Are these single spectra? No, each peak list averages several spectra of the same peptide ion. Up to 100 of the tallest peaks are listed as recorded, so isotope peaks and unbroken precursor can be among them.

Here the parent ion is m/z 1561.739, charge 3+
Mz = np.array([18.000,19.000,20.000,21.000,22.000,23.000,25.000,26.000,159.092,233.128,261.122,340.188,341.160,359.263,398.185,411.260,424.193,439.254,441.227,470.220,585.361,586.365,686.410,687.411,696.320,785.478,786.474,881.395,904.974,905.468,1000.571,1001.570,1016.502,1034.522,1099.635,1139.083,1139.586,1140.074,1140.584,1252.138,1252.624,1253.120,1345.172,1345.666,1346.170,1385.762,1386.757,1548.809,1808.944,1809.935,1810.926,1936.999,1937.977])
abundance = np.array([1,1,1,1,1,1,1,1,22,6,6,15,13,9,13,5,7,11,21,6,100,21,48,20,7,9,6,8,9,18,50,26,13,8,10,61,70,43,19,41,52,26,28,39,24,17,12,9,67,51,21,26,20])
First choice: EVVNTTYN(deam)LWDYGYGAFWPEPGWGAPYYTNAVSQVTPELVK
Confidence: 0.50
Not ruled out: EVVN(deam)TTYNLWDYGYGAFWPEPGWGAPYYTNAVSQVTPELVK (0.35)
Protein match: Outer membrane protein Slp (slp, P37194)
Species: Escherichia coli
Annotation (first sequence): 159.09 W immonium, 233.13 int PY-CO, 261.12 int PY, 340.19 int PEL, 341.16 int PGW, 359.26 y3, 398.19 int PGWG, 424.19 int PYY, 439.25 int PELV, 585.36 y5, 586.37 y5 iso1, 686.41 y6, 687.41 y6 iso1, 785.48 y7, 786.47 y7 iso1, 904.97 y16^2, 905.47 y16^2 iso1, 1000.57 y9, 1001.57 y9 iso1, 1099.64 y10, 1139.08 y21^2, 1139.59 y21^2 iso1, 1140.07 y21^2 iso2, 1140.58 y21^2 iso3, 1252.14 y23^2, 1252.62 y23^2 iso1, 1253.12 y23^2 iso2, 1345.17 y24^2, 1345.67 y24^2 iso1, 1346.17 y24^2 iso2, 1385.76 y13, 1386.76 y13 iso1, 1808.94 y16, 1809.94 y16 iso1, 1810.93 y16 iso2, 1937.00 y18, 1937.98 y18 iso1

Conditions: This one is from Escherichia coli. Ions fragmented via HCD.